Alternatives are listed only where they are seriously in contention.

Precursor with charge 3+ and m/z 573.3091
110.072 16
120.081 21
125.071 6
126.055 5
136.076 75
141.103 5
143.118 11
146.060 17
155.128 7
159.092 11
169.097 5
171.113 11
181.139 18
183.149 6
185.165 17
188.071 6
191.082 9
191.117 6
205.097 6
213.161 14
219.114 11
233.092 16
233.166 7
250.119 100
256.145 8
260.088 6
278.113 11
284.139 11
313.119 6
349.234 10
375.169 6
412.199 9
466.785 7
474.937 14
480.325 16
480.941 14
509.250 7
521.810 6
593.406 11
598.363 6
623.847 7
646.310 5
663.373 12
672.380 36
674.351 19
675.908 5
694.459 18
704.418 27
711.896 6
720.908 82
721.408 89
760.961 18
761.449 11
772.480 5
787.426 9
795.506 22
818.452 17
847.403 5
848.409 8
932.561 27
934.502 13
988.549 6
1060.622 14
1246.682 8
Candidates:
1. NYPPWQHTTLSVLR(+6) | confident, 99%
Chemical formula: C73[13C]6H118N22O21
Theoretical neutral mass: 1716.9043 Da
Share of listed intensity explained: 66%
Backbone bonds with an ion: 10 of 13
Protein: Leucine--tRNA ligase, cytoplasmic (LARS1, Q9P2J5)
Position in protein: 943-956
Species: Homo sapiens
What each peak is:
mz,ion
181.139,y1
480.325,y4
593.406,y5
694.459,y6
795.506,y7
932.561,y8
466.785,y8 2+
1060.622,y9
623.847,y10 2+
672.380,y11 2+
720.908,y12 2+
480.941,y12 3+
278.113,b2
375.169,b3
521.810,y9-H2O 2+
663.373,y11-H2O 2+
711.896,y12-H2O 2+
250.119,a2
185.165,internal VL-CO
213.161,internal VL
256.145,internal PW-CO
284.139,internal PW
412.199,internal PWQ
509.250,internal PPWQ
646.310,internal PPWQH
110.072,immonium H
136.076,immonium Y
159.092,immonium W
721.408,y12 2+ 13C

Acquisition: Organism of origin: Homo sapiens. Quantitative proteomic characterization of stomach (gastric) cancer cell lines using a SILAC-labelled reference proteome as an internal standard. Several gastric cancer cell lines (SNU-1, SNU-5, SNU-16, MKN-45, MKN-74) were analysed with replicates and peptide fractionation. Digest: trypsin. Instrument: Q Exactive, HCD.